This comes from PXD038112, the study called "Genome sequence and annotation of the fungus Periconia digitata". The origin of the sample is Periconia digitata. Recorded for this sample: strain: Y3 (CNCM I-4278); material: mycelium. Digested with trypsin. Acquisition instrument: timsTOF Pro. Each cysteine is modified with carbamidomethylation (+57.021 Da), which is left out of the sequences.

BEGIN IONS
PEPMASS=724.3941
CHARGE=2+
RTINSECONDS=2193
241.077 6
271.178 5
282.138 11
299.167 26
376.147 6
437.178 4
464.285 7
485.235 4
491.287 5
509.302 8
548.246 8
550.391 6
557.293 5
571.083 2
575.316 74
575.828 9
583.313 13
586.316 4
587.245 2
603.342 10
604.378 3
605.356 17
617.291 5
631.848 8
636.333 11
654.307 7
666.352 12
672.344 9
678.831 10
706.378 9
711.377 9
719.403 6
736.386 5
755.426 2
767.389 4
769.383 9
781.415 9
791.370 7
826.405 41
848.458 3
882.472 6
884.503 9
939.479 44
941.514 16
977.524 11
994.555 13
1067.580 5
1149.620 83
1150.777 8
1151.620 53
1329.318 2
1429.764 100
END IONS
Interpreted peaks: a3 at 271.178 | b3-NH3 at 282.138 | b3 at 299.167 | b5-H2O at 491.287 | b5 at 509.302 | y10 2+ at 575.316 | y5 at 583.313 | b6-H2O at 604.378 | b6-NH3 at 605.356 | y11 2+ at 631.848 | y6 at 711.377 | b7-H2O at 719.403 | y7 at 826.405 | b8-NH3 at 848.458 | y8 at 939.479 | y10 at 1149.620
Shortlist:
* QGLPILDQSNLLH, probability 0.99
Modified residues: none; Elemental formula: C64H106N18O20; Calculated monoisotopic mass: 1446.7831 Da; Error: -6.5 ppm; Matched intensity: 47%; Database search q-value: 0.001; Source protein: Translation initiation factor 5A-like N-terminal domain-containing protein (PDIGIT_LOCUS13997, A0A9W4UTE0); Organism: Periconia digitata; Measured neutral mass: 1446.774 Da; Residues the ladder does not order: Q1-G2, P4-I5, S9-H13